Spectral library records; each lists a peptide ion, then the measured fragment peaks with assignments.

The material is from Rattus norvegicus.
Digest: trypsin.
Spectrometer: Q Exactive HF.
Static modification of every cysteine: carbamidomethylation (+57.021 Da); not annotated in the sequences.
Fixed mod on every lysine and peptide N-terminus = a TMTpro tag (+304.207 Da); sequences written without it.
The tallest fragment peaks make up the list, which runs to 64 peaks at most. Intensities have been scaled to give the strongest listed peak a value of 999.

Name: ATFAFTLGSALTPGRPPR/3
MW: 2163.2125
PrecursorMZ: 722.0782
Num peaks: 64
110.071 38
120.081 138 imm F
175.119 37 y1
323.225 26
348.257 16 a1
369.225 93 y3
376.252 26 b1
451.320 31
477.299 24 b2
624.369 68 b3
662.374 109 y6-NH3
679.400 125 y6
695.405 195 b4
719.394 20
735.418 31 y14++
763.421 42 y7-NH3
780.448 62 y7
832.474 17
842.472 135 b5
876.506 33 y8-NH3
893.532 46 y8
898.499 37 b15++
925.510 104 b6-H2O
943.521 157 b6
947.543 28 y9-NH3
964.570 31 y9
1034.575 26 y10-NH3
1038.595 48 b7-H2O
1048.590 19
1051.601 34 y10
1056.607 17 b7
1066.602 37
1089.586 19
1091.597 82 y11-NH3
1108.623 95 y11
1113.627 29 b8
1182.648 20 b9-H2O
1204.681 30 y12-NH3
1221.707 48 y12
1253.688 17 b10-H2O
1278.729 16
1305.729 32 y13-NH3
1322.756 26 y13
1452.798 21 y14-NH3
1469.822 17 y14
1540.862 27 y15
1639.881 25
1747.951 16
1788.974 60 y17
1860.013 22
1935.057 57
1947.062 21
1960.057 39
1964.073 103
1974.071 16
1986.066 54
1991.081 119
2004.084 456
2008.098 787
2033.084 43
2037.095 58
2120.195 64
2146.211 45
2164.220 999 p
P(correct): 0.99

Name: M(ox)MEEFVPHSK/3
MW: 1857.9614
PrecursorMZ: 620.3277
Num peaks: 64
110.071 312 imm H
120.081 556 imm F
156.077 25
166.061 100
175.119 52
207.124 102 internal PH-CO
230.170 106
232.177 27
233.180 39
235.119 315 internal PH
259.093 35 internal EE
305.215 144 whole tag
323.225 116
388.253 37
388.288 66
440.283 37
442.273 66
451.320 265 y1
452.250 136 b1
482.254 27
519.291 56 b2-CH4SO
520.343 100 y2-H2O
538.353 781 y2
548.337 29
583.291 135 b2
612.327 59
617.346 54
642.390 115
648.335 114 b3-CH4SO
657.401 139 y3-H2O
675.412 561 y3
685.395 152
712.334 198 b3
749.381 52
754.453 166 y4-H2O
772.465 999 y4
777.378 423 b4-CH4SO
803.474 37
813.380 44 a4
841.375 589 b4
871.533 25 y5
896.451 142
924.446 459 b5-CH4SO
960.450 108 a5
966.507 30
988.444 400 b5
995.522 73
1016.468 33
1021.488 31
1023.515 246 b6-CH4SO
1059.519 35 a6
1087.512 162 b6
1176.606 85
1482.728 28
1634.832 65
1639.852 80
1703.851 28
1767.904 28
1794.969 45
2037.113 35
2157.110 140
2166.137 178
2318.244 113
2322.260 105
P(correct): 0.98

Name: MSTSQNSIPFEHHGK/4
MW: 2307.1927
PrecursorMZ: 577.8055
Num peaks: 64
110.071 579 imm H
143.082 48
146.064 222
171.077 50 internal ST-H2O
173.074 37
189.087 43 internal ST
191.085 194
201.069 73
216.098 43 internal SQ
217.134 43
219.080 109
230.170 143
233.180 37
267.109 57 internal EH
275.125 67 internal HH
302.117 92
305.215 90 whole tag
323.225 858
355.070 51
356.070 81
374.171 86 internal PFE
388.288 39
451.320 152 y1
483.235 65
490.280 37
508.342 798 y2
511.230 98 internal PFEH
569.310 72 y7-H2O++
620.294 59
645.401 939 y3
648.290 92 internal PFEHH
717.415 42
747.423 69
782.460 301 y4
893.491 69 y5-H2O
911.503 102 y5
967.508 43
992.535 36
994.558 41
995.484 128
1000.504 256
1022.546 45
1058.570 97 y6
1155.622 999 y7
1395.706 39
1532.765 58
1574.911 41
1617.863 67
1659.947 71
1732.026 88
1773.989 146
1833.959 106
1884.028 67
1902.042 43
1930.987 66
1935.002 84
1989.084 188
2018.026 117
2022.038 106
2090.129 169
2160.141 48
2177.161 249
2571.226 55
2728.354 51
P(correct): 0.99

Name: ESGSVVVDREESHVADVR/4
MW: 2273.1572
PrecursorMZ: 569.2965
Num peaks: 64
110.071 427 imm H
175.119 158 y1
230.170 46
274.188 675 y2
323.225 477
434.257 62 b1
440.283 43
460.252 133 y4
559.321 154 y5
578.311 101 b3
637.348 61 a4
647.333 119 b4-H2O
665.343 278 b4
687.874 49
706.852 132
764.412 135 b5
903.497 135
912.447 65 y8
978.982 153
980.993 50
982.997 112
991.978 55
992.480 75 b16-NH3++
1138.512 77
1197.598 62 y10
1237.582 118
1336.650 51
1463.769 83 a11
1491.761 198 b11
1510.762 323 y13
1550.800 162 a12
1560.785 182 b12-H2O
1578.794 477 b12
1610.833 94
1687.857 75 a13
1697.857 53 b13-H2O
1715.851 153 b13
1754.886 46
1779.872 93
1793.874 284
1798.890 334
1810.880 54
1841.920 156
1936.996 67
1937.933 124
1943.951 65
1948.968 88
1953.955 262
1954.010 350
1957.959 130
1961.978 197
1965.993 302
1967.989 138
1990.975 45
1994.987 108
2001.984 72
2099.069 95
2103.084 152
2116.094 629
2120.107 999
2145.091 84
2149.103 75
2259.206 68
2276.227 677
P(correct): 0.99